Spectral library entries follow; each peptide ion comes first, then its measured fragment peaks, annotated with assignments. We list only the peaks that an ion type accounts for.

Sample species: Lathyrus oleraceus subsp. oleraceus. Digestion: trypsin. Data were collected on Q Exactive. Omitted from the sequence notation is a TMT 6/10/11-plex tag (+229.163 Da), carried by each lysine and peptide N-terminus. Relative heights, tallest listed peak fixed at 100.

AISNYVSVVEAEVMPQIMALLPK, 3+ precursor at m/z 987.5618
MZ 136.076 INT 11.0 imm Y
MZ 183.113 INT 2.4 IS-H2O internal
MZ 185.128 INT 2.0 AL internal
MZ 198.124 INT 3.1 PQ-CO internal
MZ 201.087 INT 4.7 EA internal
MZ 201.123 INT 4.0 IS internal
MZ 226.119 INT 35.1 PQ internal
MZ 229.119 INT 9.8 VE internal
MZ 230.170 INT 13.0 intact tag
MZ 242.148 INT 2.0 QI internal
MZ 245.132 INT 2.6 IM internal
MZ 300.155 INT 4.1 VEA internal
MZ 301.207 INT 5.0 b1
MZ 316.167 INT 4.5 IMA internal
MZ 339.202 INT 16.5 PQI internal
MZ 357.159 INT 4.6 MPQ internal
MZ 376.275 INT 28.5 y1
MZ 414.291 INT 5.6 b2
MZ 415.220 INT 2.5 SVVE internal
MZ 470.244 INT 5.2 MPQI internal
MZ 473.329 INT 100.0 y2
MZ 586.414 INT 15.8 y3
MZ 615.368 INT 24.6 b4
MZ 654.362 INT 4.9 PQIMAL internal
MZ 750.435 INT 8.8 a5
MZ 770.535 INT 5.6 y5
MZ 778.431 INT 37.2 b5
MZ 877.500 INT 37.1 b6
MZ 901.572 INT 5.0 y6
MZ 946.519 INT 60.8 b7-H2O
MZ 964.532 INT 22.3 b7
MZ 1045.586 INT 53.2 b8-H2O
MZ 1063.600 INT 19.5 b8
MZ 1162.664 INT 19.1 b9
MZ 1291.712 INT 4.6 b10
Probability correct: 0.99

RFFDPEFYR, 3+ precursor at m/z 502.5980
MZ 112.087 INT 4.7 imm R-NH3
MZ 120.081 INT 81.4 imm F
MZ 136.076 INT 31.4 imm Y
MZ 158.092 INT 12.5 y1-NH3
MZ 175.119 INT 44.3 y1
MZ 193.639 INT 17.9 b1^2
MZ 230.170 INT 51.5 intact tag
MZ 267.173 INT 8.5 b2^2
MZ 321.155 INT 14.1 y2-NH3
MZ 338.182 INT 3.6 y2
MZ 340.707 INT 6.8 b3^2
MZ 374.171 INT 9.5 y8^3
MZ 446.749 INT 6.5 b5^2
MZ 468.224 INT 5.3 y3-NH3
MZ 485.250 INT 17.1 y3
MZ 516.313 INT 36.5 b2-NH3
MZ 614.292 INT 9.6 y4
MZ 652.411 INT 33.1 a3
MZ 711.346 INT 46.7 y5
MZ 778.407 INT 7.1 b4-NH3
MZ 795.434 INT 100.0 b4
MZ 1021.528 INT 13.0 b6
Probability correct: 0.99

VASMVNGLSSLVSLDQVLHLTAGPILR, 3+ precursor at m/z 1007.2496
MZ 110.072 INT 22.6 imm H
MZ 158.092 INT 3.4 y1-NH3
MZ 172.072 INT 6.0 NG internal
MZ 173.129 INT 8.8 LS-CO internal
MZ 175.119 INT 18.4 y1
MZ 183.113 INT 5.4 LS-H2O internal
MZ 201.124 INT 9.6 LS internal
MZ 223.155 INT 7.7 LH-CO internal
MZ 226.118 INT 5.0 AGP internal
MZ 230.170 INT 44.7 intact tag
MZ 244.093 INT 4.1 DQ internal
MZ 251.150 INT 19.2 LH internal
MZ 268.165 INT 5.2 GPI internal
MZ 301.244 INT 9.4 a1
MZ 329.238 INT 11.7 b1
MZ 343.162 INT 4.9 DQV internal
MZ 400.276 INT 9.9 b2
MZ 487.308 INT 21.3 b3
MZ 555.361 INT 7.5 y5
MZ 590.354 INT 8.6 a4
MZ 600.339 INT 7.8 b4-H2O
MZ 618.349 INT 57.6 b4
MZ 626.398 INT 9.7 y6
MZ 717.416 INT 43.4 b5
MZ 727.446 INT 40.6 y7
MZ 831.462 INT 19.2 b6
MZ 840.530 INT 35.6 y8
MZ 888.482 INT 100.0 b7
MZ 977.591 INT 37.9 y9
MZ 1001.564 INT 16.2 b8
MZ 1088.599 INT 8.4 b9
MZ 1090.672 INT 21.7 y10
MZ 1157.617 INT 5.2 b10-H2O
MZ 1175.621 INT 6.2 b10
MZ 1189.745 INT 15.7 y11
MZ 1270.706 INT 7.6 b11-H2O
MZ 1317.803 INT 10.3 y12
MZ 1432.829 INT 13.3 y13
Probability correct: 0.99